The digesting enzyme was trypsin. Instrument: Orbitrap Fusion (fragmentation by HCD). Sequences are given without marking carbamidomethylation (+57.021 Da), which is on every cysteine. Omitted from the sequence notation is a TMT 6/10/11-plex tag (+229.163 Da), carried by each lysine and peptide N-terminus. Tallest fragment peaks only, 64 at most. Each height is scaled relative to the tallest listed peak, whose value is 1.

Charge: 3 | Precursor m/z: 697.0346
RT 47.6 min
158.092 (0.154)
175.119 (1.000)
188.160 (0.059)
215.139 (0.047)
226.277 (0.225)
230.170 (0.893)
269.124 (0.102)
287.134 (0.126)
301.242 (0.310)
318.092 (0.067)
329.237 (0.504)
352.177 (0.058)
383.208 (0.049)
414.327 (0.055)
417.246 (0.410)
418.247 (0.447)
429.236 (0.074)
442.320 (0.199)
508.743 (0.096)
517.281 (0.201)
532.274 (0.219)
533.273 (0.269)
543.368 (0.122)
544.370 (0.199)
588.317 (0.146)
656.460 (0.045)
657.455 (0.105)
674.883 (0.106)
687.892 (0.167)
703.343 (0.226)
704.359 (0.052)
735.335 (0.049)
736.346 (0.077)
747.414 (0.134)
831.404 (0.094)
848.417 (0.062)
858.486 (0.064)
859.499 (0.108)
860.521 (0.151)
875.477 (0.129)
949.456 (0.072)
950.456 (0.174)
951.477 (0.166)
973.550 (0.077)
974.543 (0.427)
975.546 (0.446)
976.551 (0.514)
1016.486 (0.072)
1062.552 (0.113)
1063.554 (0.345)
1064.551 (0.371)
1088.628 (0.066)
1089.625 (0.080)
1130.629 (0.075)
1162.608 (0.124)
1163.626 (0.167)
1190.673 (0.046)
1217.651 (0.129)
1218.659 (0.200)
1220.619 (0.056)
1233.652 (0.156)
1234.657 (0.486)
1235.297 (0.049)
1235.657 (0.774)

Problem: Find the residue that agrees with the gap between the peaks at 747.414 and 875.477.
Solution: The match is glutamine (Q): gap 128.063, residue mass 128.059.

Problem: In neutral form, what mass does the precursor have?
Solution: The calculation (m/z − 1.00728) × 3 returns 2088.082 Da.

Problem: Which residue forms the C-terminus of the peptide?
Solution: Arginine, symbol R.

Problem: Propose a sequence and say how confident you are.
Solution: TADADQQGVVQGMITGIR (very high)

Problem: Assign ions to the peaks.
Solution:
  175.119 y1+
  747.414 y7+
  875.477 y8+
  974.543 y9+
  1130.629 y11+
  517.281 b3+
  588.317 b4+
  703.343 b5+
  831.404 b6+
  1016.486 b8+
  158.092 y1-NH3+
  429.236 y8-H2O++
  230.170 whole tag
  975.546 y9+ iso1
  976.551 y9+ iso2

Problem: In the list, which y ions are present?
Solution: y1, y7, y8, y9 and y11.